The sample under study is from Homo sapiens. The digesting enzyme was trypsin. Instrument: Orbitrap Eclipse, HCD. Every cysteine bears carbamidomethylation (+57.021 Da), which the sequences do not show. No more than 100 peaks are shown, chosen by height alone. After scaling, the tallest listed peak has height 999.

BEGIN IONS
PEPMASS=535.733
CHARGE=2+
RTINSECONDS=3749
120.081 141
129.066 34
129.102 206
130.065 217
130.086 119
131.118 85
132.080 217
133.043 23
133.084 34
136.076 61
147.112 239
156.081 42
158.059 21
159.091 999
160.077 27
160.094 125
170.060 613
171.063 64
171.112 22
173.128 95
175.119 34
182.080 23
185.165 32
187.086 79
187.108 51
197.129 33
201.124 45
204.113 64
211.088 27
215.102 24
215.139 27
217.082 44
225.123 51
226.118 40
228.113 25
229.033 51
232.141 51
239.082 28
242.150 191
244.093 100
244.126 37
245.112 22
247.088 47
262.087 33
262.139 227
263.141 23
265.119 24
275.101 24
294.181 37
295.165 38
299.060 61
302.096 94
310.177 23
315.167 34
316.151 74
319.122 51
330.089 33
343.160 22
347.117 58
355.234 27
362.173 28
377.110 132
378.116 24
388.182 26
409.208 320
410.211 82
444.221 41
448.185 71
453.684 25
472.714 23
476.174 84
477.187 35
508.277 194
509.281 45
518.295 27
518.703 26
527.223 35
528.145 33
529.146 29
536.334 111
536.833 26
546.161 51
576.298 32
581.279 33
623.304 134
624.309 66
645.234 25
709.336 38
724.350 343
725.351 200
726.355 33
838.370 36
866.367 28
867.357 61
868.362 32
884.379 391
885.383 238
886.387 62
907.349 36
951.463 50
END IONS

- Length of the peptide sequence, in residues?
  It contains 8 residues.

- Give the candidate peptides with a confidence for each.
  WCTDVFDK (0.99)

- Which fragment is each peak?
  147.112 is y1, 262.139 is y2, 409.208 is y3, 508.277 is y4, 623.304 is y5, 724.350 is y6, 884.379 is y7, 347.117 is b2, 129.102 is y1-H2O, 130.086 is y1-NH3, 244.126 is y2-H2O, 245.112 is y2-NH3, 866.367 is y7-H2O, 867.357 is y7-NH3, 319.122 is a2, 527.223 is parent-NH3²⁺, 187.108 is internal DV-CO, 215.102 is internal DV, 217.082 is internal TD, 262.087 is internal CT, 316.151 is internal TDV, 362.173 is internal DVF, 377.110 is internal CTD, 120.081 is imm F, 133.043 is imm C(cam), 159.091 is imm W, 160.094 is imm W isotope, 263.141 is y2 isotope, 378.116 is internal CTD isotope, 410.211 is y3 isotope, 509.281 is y4 isotope, 624.309 is y5 isotope, 725.351 is y6 isotope, 726.355 is y6 2nd isotope, 868.362 is y7-NH3 isotope, 885.383 is y7 isotope, 886.387 is y7 2nd isotope

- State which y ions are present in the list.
  y1, y2, y3, y4, y5, y6 and y7.

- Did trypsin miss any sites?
  None.

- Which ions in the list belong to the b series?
  b2.